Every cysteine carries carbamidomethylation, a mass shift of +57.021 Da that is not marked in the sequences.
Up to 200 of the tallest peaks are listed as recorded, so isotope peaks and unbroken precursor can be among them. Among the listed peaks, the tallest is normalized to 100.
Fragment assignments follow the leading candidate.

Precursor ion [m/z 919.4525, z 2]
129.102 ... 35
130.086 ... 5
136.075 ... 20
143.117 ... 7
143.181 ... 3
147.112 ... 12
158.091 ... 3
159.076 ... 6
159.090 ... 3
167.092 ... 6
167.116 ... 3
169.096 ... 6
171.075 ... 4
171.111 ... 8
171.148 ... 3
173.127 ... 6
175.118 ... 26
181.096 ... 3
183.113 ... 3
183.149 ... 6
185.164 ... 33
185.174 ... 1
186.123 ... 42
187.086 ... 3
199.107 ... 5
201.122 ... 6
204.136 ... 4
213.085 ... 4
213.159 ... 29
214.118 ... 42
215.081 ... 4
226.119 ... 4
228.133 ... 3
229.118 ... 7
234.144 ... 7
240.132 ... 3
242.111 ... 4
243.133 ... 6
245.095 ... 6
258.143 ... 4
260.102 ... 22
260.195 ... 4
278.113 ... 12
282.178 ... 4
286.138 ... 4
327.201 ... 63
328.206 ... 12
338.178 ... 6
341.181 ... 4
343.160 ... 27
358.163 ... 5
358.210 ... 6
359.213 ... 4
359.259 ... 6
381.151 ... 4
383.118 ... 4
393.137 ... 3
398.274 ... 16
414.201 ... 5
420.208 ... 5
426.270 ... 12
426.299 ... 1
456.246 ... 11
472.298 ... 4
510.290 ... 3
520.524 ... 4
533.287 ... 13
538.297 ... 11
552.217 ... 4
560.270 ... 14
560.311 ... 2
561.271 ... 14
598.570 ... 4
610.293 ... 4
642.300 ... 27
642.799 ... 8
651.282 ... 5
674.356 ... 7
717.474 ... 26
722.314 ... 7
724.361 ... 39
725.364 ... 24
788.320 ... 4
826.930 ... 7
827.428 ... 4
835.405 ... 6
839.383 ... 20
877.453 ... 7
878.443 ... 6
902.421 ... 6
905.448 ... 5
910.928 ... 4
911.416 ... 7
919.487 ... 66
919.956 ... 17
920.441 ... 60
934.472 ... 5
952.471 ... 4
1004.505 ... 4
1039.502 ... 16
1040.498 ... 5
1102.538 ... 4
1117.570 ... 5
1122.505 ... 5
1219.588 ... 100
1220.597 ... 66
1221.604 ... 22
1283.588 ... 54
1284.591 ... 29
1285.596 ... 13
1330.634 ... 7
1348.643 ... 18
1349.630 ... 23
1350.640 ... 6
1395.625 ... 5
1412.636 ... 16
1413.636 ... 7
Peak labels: y1 175.118 | y2 338.178 | y4 538.297 | y6 724.361 | y7 839.383 | y8 952.471 | y9 1039.502 | y11 1283.588 | y11 2+ 642.300 | y12 1412.636 | b2 213.159 | b3 327.201 | b4 426.270 | y1-NH3 158.091 | y11-CH4SO 1219.588 | a2 185.164 | a4 398.274 | internal-LDG 286.138 | internal-NVE 343.160 | imm(Y) 136.075 | b3 isotope 328.206 | y11 2+ isotope 642.799 | y6 isotope 725.364 | y9 isotope 1040.498 | y11-CH4SO isotope 1220.597 | y11-CH4SO 2nd isotope 1221.604 | y11 isotope 1284.591 | y11 2nd isotope 1285.596 | y12 isotope 1413.636
Rank 1: LVNVEPM(ox)SLDGETVYR - confident, 99%
Chemical formula: C79H128N20O28S | Calculated mass: 1836.8928 Da | Error: -1.3 ppm | Intensity explained: 48% | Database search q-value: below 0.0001 | From protein: Biotin carboxylase (ACC2, B7GEB5) | Location: 1697-1712 | Observed mass: 1836.890 Da | Residues the ladder does not order: L1-V2, P6-M7, G11-E12, T13-V14

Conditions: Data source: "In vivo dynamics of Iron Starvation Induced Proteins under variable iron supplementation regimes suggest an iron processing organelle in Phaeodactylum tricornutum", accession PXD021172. Sample: Phaeodactylum tricornutum. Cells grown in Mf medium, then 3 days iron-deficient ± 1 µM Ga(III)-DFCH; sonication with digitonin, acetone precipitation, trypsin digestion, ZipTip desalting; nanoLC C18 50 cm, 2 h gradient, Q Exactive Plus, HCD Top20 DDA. Sample conditions: material: cells. Digestion enzyme: trypsin. Which instrument? Q Exactive Plus.